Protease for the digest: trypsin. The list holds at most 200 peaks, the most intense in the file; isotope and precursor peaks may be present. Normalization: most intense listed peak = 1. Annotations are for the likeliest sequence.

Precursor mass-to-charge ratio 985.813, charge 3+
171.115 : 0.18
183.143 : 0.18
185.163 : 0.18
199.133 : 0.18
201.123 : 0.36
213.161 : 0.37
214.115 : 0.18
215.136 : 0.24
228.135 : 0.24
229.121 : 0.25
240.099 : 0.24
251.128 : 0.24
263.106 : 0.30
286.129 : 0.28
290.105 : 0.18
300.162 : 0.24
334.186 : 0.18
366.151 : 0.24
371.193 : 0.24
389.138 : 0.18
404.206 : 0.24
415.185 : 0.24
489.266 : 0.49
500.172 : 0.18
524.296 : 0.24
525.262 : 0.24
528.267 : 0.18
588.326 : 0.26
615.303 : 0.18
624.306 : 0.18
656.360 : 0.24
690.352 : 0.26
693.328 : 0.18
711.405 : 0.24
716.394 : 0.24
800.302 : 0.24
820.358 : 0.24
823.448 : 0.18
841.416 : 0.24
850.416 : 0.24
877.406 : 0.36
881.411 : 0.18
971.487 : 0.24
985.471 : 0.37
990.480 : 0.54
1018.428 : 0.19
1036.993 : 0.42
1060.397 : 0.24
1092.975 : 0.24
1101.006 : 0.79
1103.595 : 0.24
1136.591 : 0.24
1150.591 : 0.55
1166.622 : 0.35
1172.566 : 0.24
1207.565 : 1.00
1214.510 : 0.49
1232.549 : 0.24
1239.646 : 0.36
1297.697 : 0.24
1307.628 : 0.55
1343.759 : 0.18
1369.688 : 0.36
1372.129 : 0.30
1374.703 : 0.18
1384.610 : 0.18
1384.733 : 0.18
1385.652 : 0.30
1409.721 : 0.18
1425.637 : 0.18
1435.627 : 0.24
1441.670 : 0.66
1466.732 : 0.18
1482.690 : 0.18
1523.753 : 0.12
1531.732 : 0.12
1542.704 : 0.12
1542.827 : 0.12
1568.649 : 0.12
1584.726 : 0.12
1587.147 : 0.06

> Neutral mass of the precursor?
First m/z − 1.00728, then × 3: 2954.417 Da.

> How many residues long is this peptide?
25 amino acid residues.

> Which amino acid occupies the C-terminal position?
Lysine (K).

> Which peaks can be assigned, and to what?
- 489.266: y4
- 588.326: y5
- 877.406: y7
- 990.480: y8
- 1103.595: y9
- 1369.688: y11
- 971.487: y16²⁺
- 1036.993: y17²⁺
- 1101.006: y18²⁺
- 1150.591: y19²⁺
- 1207.565: y20²⁺
- 1307.628: y22²⁺
- 1372.129: y23²⁺
- 213.161: b2
- 656.360: b6
- 524.296: b5-H2O
- 185.163: a2

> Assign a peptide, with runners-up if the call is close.
VLESINVQMDENTLHEILC[Carbamidomethyl]EVDLNK
Confidence: 99%
Runners-up: -

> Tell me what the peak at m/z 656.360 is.
Peak at m/z 656.360, assigned b6: the first 6 residues (VLESIN), charge 1+.

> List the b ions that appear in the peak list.
b2 and b6.